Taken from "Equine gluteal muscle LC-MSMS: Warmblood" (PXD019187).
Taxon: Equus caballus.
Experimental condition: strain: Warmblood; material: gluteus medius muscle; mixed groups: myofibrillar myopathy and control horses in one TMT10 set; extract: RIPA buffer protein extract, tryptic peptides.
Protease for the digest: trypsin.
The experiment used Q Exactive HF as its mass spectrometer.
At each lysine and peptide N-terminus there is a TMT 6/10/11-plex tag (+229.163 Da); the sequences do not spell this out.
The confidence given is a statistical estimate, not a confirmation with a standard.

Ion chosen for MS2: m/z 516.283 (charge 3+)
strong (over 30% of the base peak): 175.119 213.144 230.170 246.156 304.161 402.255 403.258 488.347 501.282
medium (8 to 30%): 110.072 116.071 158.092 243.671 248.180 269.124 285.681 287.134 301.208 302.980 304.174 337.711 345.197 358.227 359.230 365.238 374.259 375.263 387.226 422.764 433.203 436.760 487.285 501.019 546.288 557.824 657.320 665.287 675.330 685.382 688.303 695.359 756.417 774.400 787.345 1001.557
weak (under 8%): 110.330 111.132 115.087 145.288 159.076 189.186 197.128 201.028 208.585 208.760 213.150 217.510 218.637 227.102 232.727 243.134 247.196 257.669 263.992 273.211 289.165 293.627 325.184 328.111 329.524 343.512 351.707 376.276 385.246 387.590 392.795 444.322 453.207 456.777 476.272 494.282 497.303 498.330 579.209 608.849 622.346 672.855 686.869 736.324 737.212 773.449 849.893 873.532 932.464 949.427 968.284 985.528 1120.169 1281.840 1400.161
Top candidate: RQTSAVELEER
Confidence: secure
Mods: only the fixed ones | Elemental formula: C61[13C]4H112N19[15N]O23 | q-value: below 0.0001 | Source protein: Myomesin-3 (MYOM3, F6S5A5) | Taxon: Equus caballus | Observed mass: 1545.827 Da
Explained peaks:
b7++ 501.282
y1+ 175.119
y2+ 304.161
whole tag 230.170
y5+ 675.330
b6++ 436.760
y4+ 546.288
y1-NH3+ 158.092
b8++ 557.824
b7+ 1001.557
y6+ 774.400
b5-NH3+ 756.417
b5++ 387.226
b4-NH3+ 685.382
y3+ 433.203
y2-NH3+ 287.134
y5-H2O+ 657.320
y8+ 932.464
b9++ 622.346
b10++ 686.869
b2-NH3+ 497.303
b2++ 257.669
b4++ 351.707
b5+ 773.449